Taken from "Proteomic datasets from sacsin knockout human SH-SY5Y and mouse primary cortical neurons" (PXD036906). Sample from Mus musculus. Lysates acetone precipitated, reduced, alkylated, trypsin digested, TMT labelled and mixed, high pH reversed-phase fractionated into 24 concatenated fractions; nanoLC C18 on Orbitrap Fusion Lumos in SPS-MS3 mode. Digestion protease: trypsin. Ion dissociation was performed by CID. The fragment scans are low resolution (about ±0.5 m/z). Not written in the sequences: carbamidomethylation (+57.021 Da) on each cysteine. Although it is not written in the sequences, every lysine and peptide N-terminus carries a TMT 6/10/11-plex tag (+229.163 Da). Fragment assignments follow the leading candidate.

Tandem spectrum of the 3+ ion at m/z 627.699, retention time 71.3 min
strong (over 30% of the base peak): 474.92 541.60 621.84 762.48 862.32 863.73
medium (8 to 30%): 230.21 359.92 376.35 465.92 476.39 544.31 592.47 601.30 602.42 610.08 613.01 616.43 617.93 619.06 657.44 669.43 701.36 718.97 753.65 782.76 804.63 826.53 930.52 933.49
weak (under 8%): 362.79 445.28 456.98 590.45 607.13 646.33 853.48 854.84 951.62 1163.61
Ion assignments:
  376.35 y1
  474.92 y6 2+
  613.01 y8 2+
  669.43 y9 2+
  718.97 y10 2+
  782.76 y11 2+
  445.28 b2
  544.31 b3
  657.44 b4
  804.63 b5
  933.49 b6
  1163.61 b8
  753.65 b11 2+
  601.30 y3-H2O
  602.42 y3-NH3
  701.36 y4-NH3
  465.92 y6-H2O 2+
  359.92 y4 2+ or y7 3+
  621.84 p-H2O 3+
Possible peptides: {"SQVLFETEVSRK": "99%"}
Elemental formula: C78[13C]8H143N19[15N]2O25; Calculated mass: 1880.0773 Da; Explained intensity: 45%; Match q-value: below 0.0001; Order taken from the database: T7-E8, V9-R11